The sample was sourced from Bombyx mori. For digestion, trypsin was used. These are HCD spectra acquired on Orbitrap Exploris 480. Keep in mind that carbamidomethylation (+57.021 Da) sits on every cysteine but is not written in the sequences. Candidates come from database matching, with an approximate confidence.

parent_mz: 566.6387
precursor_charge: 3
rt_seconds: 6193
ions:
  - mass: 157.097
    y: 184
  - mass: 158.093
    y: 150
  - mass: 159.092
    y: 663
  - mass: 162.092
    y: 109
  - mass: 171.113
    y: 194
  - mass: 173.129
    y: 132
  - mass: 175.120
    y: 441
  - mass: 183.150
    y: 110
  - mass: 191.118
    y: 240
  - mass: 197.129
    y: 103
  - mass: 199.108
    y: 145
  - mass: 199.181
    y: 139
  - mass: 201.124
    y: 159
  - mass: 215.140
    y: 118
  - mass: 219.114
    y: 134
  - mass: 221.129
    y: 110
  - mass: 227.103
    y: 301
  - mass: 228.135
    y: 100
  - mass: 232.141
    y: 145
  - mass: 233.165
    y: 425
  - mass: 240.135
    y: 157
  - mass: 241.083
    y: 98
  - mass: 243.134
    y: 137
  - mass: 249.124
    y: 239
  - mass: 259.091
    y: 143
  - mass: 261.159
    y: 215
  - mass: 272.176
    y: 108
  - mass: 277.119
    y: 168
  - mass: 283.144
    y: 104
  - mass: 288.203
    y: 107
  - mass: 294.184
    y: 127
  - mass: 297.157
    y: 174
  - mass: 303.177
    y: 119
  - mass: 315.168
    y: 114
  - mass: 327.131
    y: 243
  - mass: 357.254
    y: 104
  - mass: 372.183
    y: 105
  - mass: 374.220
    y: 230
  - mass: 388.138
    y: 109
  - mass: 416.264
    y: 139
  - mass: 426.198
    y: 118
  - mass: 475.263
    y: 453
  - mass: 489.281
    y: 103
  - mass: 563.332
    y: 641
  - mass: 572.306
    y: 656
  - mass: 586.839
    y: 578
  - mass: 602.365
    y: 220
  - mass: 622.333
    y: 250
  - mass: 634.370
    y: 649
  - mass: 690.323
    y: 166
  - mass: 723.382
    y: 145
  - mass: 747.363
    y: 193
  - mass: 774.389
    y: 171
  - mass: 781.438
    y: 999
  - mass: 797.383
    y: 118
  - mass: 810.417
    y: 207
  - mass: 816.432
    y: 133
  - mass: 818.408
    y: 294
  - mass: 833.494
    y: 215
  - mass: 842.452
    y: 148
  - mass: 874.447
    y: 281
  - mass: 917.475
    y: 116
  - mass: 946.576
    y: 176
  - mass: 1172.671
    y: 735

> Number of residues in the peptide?
It has 15 residues.

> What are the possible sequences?
FKDLGADAVFAFQLR
Probability correct: 99%

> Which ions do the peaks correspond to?
158.093,y1-NH3
175.120,y1
288.203,y2
416.264,y3
563.332,y4
634.370,y5
747.363,b7
781.438,y6
818.408,b8
917.475,b9